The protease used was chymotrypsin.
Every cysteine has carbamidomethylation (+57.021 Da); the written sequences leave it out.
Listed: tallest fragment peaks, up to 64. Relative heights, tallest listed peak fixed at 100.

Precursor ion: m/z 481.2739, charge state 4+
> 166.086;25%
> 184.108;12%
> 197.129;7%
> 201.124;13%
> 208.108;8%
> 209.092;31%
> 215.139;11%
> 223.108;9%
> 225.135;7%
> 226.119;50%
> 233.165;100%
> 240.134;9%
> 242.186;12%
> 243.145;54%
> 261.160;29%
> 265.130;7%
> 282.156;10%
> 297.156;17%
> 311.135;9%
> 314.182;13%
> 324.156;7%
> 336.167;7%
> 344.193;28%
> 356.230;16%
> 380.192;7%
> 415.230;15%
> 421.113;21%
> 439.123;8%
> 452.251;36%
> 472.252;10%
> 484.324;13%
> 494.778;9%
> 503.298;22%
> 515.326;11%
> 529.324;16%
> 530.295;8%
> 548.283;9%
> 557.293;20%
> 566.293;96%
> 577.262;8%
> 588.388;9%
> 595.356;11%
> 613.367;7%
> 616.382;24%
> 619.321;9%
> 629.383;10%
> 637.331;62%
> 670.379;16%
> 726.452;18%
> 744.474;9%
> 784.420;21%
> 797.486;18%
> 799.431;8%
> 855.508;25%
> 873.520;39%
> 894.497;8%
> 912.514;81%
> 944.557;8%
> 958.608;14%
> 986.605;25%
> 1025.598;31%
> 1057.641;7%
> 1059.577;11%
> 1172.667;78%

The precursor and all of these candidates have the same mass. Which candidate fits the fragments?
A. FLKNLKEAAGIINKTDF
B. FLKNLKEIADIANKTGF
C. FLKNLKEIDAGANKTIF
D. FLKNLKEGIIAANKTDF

Selected: B, FLKNLKEIADIANKTGF. Compare the matched b and y ions: 7 for A, 15 for B, 9 for C and 6 for D.

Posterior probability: 99%
Peak labels: 166.086 -> y1 | 223.108 -> y2 | 324.156 -> y3 | 452.251 -> y4 | 566.293 -> y5 | 637.331 -> y6 | 261.160 -> b2 | 503.298 -> b4 | 616.382 -> b5 | 744.474 -> b6 | 873.520 -> b7 | 986.605 -> b8 | 1057.641 -> b9 | 529.324 -> b9²⁺ | 1172.667 -> b10 | 548.283 -> y5-H2O | 619.321 -> y6-H2O | 855.508 -> b7-H2O | 670.379 -> b12-NH3²⁺ | 233.165 -> a2 | 588.388 -> a5 | 958.608 -> a8 | 242.186 -> int. LK | 243.145 -> int. KN | 314.182 -> int. ANK | 344.193 -> int. NKT | 356.230 -> int. LKN | 415.230 -> int. ANKT | 484.324 -> int. KNLK